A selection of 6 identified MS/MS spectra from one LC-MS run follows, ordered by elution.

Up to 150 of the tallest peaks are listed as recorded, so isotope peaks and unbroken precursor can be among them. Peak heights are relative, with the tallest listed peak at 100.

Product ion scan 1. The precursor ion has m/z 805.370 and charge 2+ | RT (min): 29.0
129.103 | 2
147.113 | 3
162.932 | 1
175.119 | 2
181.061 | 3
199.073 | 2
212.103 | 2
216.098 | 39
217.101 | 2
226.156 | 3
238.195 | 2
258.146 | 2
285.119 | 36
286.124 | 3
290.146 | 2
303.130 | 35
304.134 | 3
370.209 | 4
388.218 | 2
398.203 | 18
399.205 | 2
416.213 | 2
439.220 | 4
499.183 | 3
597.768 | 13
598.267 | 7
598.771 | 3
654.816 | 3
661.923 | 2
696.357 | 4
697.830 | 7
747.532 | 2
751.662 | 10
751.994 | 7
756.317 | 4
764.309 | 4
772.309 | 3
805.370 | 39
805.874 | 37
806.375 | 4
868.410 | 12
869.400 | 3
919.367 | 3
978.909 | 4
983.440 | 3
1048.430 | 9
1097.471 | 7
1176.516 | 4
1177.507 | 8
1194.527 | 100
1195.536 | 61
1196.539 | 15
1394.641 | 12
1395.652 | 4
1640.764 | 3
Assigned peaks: 129.10 = y1-18, 147.11 = y1, 199.07 = b2-17, 212.10 = int PN, 216.10 = b2, 217.10 = b2 M+1, 258.15 = y2-18, 285.12 = b3-18, 286.12 = b3-18 M+1, 303.13 = b3, 304.13 = b3 M+1, 388.22 = a4, 398.20 = b4-18, 399.21 = b4-18 M+1, 416.21 = b4, 439.22 = y3, 499.18 = int PNDGD, 597.77 = y10^2, 598.27 = y10^2 M+1, 598.77 = y10^2 M+2, 696.36 = y5, 697.83 = y12^2, 805.37 = prec^2, 805.87 = prec^2 M+1, 806.38 = prec^2 M+2, 868.41 = y7, 983.44 = y8, 1097.47 = y9, 1176.52 = y10-18, 1177.51 = y10-17, 1194.53 = y10, 1195.54 = y10 M+1, 1196.54 = y10 M+2, 1394.64 = y12, 1395.65 = y12 M+1
Ranking:
#1 SQSLPNDGDEKYEK [0.99]

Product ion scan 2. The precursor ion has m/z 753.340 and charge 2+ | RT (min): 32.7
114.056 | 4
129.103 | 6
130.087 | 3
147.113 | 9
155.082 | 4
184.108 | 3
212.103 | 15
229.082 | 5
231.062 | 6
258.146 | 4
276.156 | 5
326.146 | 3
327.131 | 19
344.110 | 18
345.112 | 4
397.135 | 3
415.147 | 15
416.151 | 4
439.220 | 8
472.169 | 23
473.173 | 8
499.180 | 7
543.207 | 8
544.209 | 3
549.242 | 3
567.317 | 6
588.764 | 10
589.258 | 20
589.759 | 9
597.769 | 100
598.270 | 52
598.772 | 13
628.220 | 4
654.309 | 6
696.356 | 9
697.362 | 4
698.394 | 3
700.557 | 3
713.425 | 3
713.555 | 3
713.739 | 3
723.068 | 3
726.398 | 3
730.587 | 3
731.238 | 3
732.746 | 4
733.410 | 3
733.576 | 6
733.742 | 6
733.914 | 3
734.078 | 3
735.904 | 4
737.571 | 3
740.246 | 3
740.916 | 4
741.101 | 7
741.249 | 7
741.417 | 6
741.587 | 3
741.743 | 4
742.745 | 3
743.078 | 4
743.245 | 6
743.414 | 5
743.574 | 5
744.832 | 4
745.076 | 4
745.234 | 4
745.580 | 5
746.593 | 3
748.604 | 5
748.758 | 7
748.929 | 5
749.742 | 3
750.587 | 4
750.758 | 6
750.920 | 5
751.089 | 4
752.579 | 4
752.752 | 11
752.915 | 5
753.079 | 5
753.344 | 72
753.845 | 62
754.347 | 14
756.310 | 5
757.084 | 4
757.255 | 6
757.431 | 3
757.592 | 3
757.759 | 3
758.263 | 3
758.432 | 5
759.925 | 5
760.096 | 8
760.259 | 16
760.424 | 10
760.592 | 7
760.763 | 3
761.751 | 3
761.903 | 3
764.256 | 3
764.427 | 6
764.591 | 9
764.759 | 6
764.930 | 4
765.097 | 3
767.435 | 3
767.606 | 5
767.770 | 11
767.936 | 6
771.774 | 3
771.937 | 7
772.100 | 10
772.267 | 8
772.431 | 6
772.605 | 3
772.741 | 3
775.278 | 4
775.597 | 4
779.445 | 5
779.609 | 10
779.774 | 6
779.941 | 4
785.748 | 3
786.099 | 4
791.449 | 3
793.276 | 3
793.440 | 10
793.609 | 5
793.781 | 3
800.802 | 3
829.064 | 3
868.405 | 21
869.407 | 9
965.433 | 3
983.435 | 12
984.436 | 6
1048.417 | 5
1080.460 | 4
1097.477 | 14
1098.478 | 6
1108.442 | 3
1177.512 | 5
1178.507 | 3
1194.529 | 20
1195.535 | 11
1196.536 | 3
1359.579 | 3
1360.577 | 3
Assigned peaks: 129.10 = y1-18, 130.09 = y1-17, 147.11 = y1, 258.15 = y2-18, 276.16 = y2, 327.13 = int PND, 439.22 = y3, 499.18 = int PNDGD, 549.24 = y9^2, 567.32 = y4, 588.76 = y10-18^2, 589.26 = y10-17^2, 589.76 = y10-17^2 M+1, 597.77 = y10^2, 598.27 = y10^2 M+1, 598.77 = y10^2 M+2, 628.22 = int PNDGDE, 654.31 = y11^2, 696.36 = y5, 697.36 = y5 M+1, 744.83 = prec-17^2, 753.34 = prec^2, 753.85 = prec^2 M+1, 754.35 = prec^2 M+2, 868.41 = y7, 869.41 = y7 M+1, 983.44 = y8, 984.44 = y8 M+1, 1080.46 = y9-17, 1097.48 = y9, 1098.48 = y9 M+1, 1177.51 = y10-17, 1178.51 = y10-17 M+1, 1194.53 = y10, 1195.54 = y10 M+1, 1196.54 = y10 M+2, 1359.58 = b12, 1360.58 = b12 M+1
Ranking:
#1 (pyro)-QSLPNDGDEKYEK [0.90]

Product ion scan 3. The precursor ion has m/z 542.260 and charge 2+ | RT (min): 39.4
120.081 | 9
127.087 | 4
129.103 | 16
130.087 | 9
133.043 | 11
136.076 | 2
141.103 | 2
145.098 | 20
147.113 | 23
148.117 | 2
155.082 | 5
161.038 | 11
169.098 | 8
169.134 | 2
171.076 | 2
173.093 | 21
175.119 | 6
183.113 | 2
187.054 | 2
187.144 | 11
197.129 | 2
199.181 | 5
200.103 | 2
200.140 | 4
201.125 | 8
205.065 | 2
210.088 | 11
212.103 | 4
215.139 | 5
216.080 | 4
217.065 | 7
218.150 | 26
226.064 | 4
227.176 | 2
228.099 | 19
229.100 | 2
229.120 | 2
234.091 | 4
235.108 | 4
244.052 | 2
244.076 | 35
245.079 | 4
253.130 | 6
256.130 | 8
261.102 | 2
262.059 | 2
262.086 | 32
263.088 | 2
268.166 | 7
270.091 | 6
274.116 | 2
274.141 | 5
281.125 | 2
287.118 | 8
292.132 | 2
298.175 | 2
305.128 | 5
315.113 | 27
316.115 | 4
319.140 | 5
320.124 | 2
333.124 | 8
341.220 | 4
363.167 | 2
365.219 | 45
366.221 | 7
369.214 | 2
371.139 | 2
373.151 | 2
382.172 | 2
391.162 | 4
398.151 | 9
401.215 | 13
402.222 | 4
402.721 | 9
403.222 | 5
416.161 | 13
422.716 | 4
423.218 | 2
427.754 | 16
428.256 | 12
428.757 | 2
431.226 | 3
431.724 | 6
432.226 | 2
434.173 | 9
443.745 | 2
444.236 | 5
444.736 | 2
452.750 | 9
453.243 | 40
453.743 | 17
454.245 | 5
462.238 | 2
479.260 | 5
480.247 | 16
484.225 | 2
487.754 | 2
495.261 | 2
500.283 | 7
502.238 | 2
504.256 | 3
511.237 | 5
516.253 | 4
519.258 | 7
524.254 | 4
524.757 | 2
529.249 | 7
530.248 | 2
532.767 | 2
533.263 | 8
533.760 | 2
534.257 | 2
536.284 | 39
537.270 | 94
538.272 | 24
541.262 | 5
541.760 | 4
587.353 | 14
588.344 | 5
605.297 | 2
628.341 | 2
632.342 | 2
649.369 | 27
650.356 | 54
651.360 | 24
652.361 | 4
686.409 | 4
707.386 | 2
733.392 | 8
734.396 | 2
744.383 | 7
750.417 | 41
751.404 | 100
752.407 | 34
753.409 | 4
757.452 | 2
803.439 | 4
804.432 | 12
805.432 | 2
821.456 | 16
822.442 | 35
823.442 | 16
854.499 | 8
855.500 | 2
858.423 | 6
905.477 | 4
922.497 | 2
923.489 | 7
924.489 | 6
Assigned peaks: 120.08 = imm F, 129.10 = y1-18, 130.09 = y1-17, 133.04 = a1, 145.10 = int TA-28, 147.11 = y1, 148.12 = y1 M+1, 155.08 = int TA-18, 173.09 = int TA, 187.14 = int TL-28, 197.13 = int TL-18, 200.14 = y2-18, 201.13 = y2-17, 215.14 = int TL, 218.15 = y2, 234.09 = a2, 244.08 = b2-18, 245.08 = b2-18 M+1, 256.13 = int TAT-18, 262.09 = b2, 263.09 = b2 M+1, 274.14 = int TAT, 305.13 = a3, 315.11 = b3-18, 316.12 = b3-18 M+1, 320.12 = int GN(deam)F, 333.12 = b3, 365.22 = y3, 366.22 = y3 M+1, 391.16 = int GN(deam)FA, 402.72 = y8-18^2, 403.22 = y8-18^2 M+1, 416.16 = b4-18, 434.17 = b4, 453.24 = y9-18^2, 453.74 = y9-18^2 M+1, 454.25 = y9-18^2 M+2, 462.24 = y4-18, 480.25 = y4, 529.25 = b5-18, 530.25 = b5-18 M+1, 533.26 = prec-18^2, 533.76 = prec-18^2 M+1, 537.27 = y5, 538.27 = y5 M+1, 650.36 = y6, 651.36 = y6 M+1, 652.36 = y6 M+2, 733.39 = y7-18, 734.40 = y7-18 M+1, 751.40 = y7, 752.41 = y7 M+1, 753.41 = y7 M+2, 804.43 = y8-18, 805.43 = y8-18 M+1, 822.44 = y8, 823.44 = y8 M+1, 905.48 = y9-18, 923.49 = y9, 924.49 = y9 M+1
Ranking:
#1 C(cam)TATLGN(deam)FAK [0.99]

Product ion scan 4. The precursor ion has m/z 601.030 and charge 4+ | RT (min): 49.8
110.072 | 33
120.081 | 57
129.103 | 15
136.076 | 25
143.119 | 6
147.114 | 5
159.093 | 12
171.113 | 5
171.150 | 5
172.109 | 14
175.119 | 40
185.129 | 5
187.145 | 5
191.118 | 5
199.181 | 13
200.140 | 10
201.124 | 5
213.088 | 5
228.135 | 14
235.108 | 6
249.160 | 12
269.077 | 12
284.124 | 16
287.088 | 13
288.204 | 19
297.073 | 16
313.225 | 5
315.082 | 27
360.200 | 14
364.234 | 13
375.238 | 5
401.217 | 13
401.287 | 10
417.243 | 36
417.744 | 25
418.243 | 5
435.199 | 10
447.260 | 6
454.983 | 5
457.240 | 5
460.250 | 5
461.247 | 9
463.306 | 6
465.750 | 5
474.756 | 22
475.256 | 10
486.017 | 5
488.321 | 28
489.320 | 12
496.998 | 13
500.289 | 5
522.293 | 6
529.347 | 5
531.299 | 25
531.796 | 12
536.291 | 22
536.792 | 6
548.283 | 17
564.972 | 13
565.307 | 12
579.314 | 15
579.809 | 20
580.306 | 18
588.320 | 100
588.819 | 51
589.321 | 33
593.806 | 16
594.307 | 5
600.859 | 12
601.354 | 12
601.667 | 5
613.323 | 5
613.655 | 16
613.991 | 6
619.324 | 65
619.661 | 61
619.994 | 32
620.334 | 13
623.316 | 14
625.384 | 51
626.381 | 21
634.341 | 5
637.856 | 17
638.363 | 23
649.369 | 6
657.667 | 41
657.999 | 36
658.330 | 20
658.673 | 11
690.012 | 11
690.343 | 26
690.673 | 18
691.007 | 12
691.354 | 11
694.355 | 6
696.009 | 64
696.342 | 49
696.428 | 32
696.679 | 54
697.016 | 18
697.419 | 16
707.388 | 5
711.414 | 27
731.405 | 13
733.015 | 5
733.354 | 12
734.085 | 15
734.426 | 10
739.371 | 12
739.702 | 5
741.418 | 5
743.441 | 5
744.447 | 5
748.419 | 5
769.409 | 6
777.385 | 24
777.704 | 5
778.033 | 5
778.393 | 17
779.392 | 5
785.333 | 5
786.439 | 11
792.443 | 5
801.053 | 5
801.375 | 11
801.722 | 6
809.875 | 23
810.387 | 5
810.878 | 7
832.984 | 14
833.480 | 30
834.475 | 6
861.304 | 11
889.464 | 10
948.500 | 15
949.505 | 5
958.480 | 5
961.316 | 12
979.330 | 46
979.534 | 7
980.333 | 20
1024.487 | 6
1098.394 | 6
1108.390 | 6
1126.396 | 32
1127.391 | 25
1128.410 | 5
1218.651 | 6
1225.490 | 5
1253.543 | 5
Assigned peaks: 110.07 = imm H, 120.08 = imm F, 136.08 = imm Y, 175.12 = y1, 200.14 = int NL-28, 201.12 = int SL, 228.14 = int NL, 288.20 = y2, 401.29 = y3, 417.24 = y7^2, 417.74 = y7^2 M+1, 418.24 = y7^2 M+2, 435.20 = int DYR, 465.75 = y8-18^2, 474.76 = y8^2, 475.26 = y8^2 M+1, 488.32 = y4, 489.32 = y4 M+1, 522.29 = y9-18^2, 531.30 = y9^2, 531.80 = y9^2 M+1, 564.97 = y14^3, 565.31 = y14^3 M+1, 579.31 = y10-18^2, 579.81 = y10-17^2, 580.31 = y10-17^2 M+1, 588.32 = y10^2, 588.82 = y10^2 M+1, 589.32 = y10^2 M+2, 619.32 = y15^3, 619.66 = y15^3 M+1, 619.99 = y15^3 M+2, 620.33 = y15^3 M+3, 625.38 = y5, 626.38 = y5 M+1, 637.86 = y11^2, 638.36 = y11^2 M+1, 657.67 = y16^3, 658.00 = y16^3 M+1, 658.33 = y16^3 M+2, 696.01 = y17^3, 696.34 = y17^3 M+1, 696.68 = y17^3 M+2, 697.02 = y17^3 M+3, 833.48 = y7, 948.50 = y8, 949.51 = y8 M+1
Ranking:
#1 ADEDDYRDFVNLDHAHSLLR [0.90]

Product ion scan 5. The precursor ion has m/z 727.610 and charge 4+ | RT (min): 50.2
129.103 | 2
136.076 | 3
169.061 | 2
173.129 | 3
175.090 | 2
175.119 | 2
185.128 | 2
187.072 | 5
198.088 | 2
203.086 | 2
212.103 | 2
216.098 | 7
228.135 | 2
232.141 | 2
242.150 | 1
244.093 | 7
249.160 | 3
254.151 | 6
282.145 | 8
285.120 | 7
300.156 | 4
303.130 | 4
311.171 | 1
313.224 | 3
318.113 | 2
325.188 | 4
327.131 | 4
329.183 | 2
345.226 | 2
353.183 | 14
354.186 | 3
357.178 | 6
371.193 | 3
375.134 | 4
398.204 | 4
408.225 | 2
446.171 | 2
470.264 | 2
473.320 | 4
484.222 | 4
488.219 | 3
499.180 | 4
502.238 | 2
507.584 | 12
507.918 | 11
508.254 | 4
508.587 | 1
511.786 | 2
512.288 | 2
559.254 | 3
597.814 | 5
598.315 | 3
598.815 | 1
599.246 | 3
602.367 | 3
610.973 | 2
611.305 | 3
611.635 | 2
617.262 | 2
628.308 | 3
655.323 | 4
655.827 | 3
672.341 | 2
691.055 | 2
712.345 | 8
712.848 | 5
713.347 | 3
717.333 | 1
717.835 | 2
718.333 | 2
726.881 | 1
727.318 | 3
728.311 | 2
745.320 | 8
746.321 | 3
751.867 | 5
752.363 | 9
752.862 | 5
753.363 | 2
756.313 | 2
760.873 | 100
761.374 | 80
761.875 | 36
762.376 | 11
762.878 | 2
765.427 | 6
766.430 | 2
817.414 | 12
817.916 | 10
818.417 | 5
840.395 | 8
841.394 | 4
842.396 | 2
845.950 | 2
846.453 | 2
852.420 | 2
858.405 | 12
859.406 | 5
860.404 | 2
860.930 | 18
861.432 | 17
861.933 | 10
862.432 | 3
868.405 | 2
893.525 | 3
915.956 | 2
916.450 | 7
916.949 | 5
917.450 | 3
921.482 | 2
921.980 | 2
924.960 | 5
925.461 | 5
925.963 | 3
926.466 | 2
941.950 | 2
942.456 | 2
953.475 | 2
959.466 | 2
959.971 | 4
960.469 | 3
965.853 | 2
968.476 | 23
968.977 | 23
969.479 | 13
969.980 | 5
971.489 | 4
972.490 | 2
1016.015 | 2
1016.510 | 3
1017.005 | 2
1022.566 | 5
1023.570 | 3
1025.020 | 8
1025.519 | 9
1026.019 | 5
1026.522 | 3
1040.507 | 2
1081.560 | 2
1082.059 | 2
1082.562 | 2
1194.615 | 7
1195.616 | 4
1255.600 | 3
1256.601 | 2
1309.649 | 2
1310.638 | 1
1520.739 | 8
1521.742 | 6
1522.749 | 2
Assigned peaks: 136.08 = imm Y, 169.06 = b2-18, 187.07 = b2, 242.15 = int GIA, 282.15 = b3-18, 285.12 = int SQS-18, 300.16 = b3, 303.13 = int SQS, 311.17 = int LSQ-18, 318.11 = int AMD, 325.19 = int LPN, 327.13 = int PND, 329.18 = int LSQ, 353.18 = b4-18, 354.19 = b4-18 M+1, 357.18 = int DQL, 371.19 = b4, 375.13 = int MDQ, 446.17 = int AMDQ, 470.26 = int DQLL, 484.22 = b5-18, 488.22 = int MDQL, 499.18 = int PNDGD, 502.24 = b5, 599.25 = b6-18, 617.26 = b6, 745.32 = b7, 746.32 = b7 M+1, 840.40 = b8-18, 841.39 = b8-18 M+1, 842.40 = b8-18 M+2, 858.41 = b8, 859.41 = b8 M+1, 860.40 = b8 M+2, 953.48 = b9-18, 959.97 = y17-18^2, 960.47 = y17-18^2 M+1, 971.49 = b9, 972.49 = b9 M+1, 1016.51 = y18-18^2, 1017.01 = y18-18^2 M+1, 1040.51 = b10-18, 1255.60 = b12-18, 1256.60 = b12-18 M+1
Ranking:
#1 EGIAMDQLLSQSLPNDGDEKYEKTII [0.90]

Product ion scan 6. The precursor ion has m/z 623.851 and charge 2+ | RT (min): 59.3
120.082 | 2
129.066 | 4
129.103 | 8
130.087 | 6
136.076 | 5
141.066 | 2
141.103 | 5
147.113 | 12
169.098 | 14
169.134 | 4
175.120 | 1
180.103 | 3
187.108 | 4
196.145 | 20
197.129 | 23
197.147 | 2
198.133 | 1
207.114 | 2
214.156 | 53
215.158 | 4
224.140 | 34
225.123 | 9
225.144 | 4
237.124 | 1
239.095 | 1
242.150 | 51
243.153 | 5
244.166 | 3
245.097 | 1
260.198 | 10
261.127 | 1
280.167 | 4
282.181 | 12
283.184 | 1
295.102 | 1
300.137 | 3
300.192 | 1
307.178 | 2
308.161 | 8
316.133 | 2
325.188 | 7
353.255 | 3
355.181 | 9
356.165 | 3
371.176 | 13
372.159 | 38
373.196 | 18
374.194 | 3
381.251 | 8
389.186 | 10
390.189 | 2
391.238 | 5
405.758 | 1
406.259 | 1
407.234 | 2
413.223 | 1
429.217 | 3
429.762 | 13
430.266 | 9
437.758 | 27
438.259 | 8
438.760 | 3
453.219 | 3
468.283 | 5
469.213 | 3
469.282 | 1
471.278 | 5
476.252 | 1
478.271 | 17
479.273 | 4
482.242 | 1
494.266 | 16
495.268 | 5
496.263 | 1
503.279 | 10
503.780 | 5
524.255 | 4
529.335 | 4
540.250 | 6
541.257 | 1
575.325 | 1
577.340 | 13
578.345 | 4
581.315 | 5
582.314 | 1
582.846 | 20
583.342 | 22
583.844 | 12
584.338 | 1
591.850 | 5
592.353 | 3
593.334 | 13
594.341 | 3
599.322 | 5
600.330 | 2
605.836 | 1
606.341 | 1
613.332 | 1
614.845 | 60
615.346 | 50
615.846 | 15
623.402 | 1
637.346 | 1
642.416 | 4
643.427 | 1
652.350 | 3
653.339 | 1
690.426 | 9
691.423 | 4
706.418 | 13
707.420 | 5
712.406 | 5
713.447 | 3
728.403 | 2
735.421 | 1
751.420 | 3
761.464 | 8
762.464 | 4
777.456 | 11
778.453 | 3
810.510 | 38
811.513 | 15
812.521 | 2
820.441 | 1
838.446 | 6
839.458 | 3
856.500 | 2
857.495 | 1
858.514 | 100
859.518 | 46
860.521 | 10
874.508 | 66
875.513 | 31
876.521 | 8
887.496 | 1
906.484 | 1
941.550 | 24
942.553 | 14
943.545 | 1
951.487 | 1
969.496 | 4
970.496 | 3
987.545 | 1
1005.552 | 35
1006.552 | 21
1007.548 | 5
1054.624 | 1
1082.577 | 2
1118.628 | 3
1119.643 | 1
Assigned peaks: 129.10 = y1-18, 130.09 = y1-17, 141.10 = int PA-28, 147.11 = y1, 169.10 = int PA, 187.11 = int VS, 214.16 = a2, 215.16 = a2 M+1, 224.14 = b2-18, 225.12 = b2-17, 225.14 = b2-18 M+1, 242.15 = b2, 243.15 = b2 M+1, 260.20 = y2, 261.13 = int M(ox)L, 282.18 = int PAL, 283.18 = int PAL M+1, 300.14 = int MPA, 300.19 = int LVS, 355.18 = b3-18, 356.17 = b3-17, 373.20 = b3, 381.25 = int PALV, 405.76 = y8-64^2, 406.26 = y8-64^2 M+1, 407.23 = y3, 413.22 = int LMPA, 430.27 = y4-64, 437.76 = y8^2, 438.26 = y8^2 M+1, 438.76 = y8^2 M+2, 453.22 = b4-17, 468.28 = int PALVS, 469.28 = int PALVS M+1, 471.28 = y9-64^2, 476.25 = y4-18, 494.27 = y4, 495.27 = y4 M+1, 503.28 = y9^2, 503.78 = y9^2 M+1, 524.26 = b5-17, 529.34 = y5-64, 575.33 = y5-18, 591.85 = prec-64^2, 592.35 = prec-64^2 M+1, 593.33 = y5, 594.34 = y5 M+1, 614.85 = prec-18^2, 615.35 = prec-18^2 M+1, 615.85 = prec-18^2 M+2, 637.35 = b6-17, 642.42 = y6-64, 706.42 = y6, 707.42 = y6 M+1, 735.42 = b7-18, 777.46 = y7, 778.45 = y7 M+1, 810.51 = y8-64, 811.51 = y8-64 M+1, 812.52 = y8-64 M+2, 856.50 = y8-18, 857.50 = y8-18 M+1, 874.51 = y8, 875.51 = y8 M+1, 876.52 = y8 M+2, 941.55 = y9-64, 942.55 = y9-64 M+1, 969.50 = b9-18, 970.50 = b9-18 M+1, 987.55 = y9-18, 1005.55 = y9, 1006.55 = y9 M+1, 1007.55 = y9 M+2, 1082.58 = b10-18, 1118.63 = y10
Ranking:
#1 QLMPALVSM(ox)LK [0.90]
#2 QLM(ox)PALVSMLK [0.10]
The fragments leave the site open.

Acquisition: In terms of species, the sample is from Homo sapiens. Fragmentation type: HCD.